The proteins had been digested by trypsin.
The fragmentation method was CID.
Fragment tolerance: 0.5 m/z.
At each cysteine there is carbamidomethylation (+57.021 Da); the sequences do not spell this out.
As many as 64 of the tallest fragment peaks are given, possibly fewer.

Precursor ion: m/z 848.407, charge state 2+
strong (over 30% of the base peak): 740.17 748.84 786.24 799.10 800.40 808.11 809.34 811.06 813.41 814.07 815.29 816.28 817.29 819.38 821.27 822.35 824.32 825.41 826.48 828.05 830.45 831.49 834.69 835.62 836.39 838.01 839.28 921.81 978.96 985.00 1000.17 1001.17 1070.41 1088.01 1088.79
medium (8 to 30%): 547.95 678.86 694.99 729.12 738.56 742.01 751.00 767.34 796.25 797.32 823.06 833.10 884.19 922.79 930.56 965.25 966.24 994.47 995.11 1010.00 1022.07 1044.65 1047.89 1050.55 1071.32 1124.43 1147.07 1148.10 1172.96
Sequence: YSLANFFGTFDASQK - good
Molecular formula: C79H110N18O24
Bond coverage: 1 of 14
Peak identities:
ion	m/z
y7	796.25
precursor-H2O^2+	839.28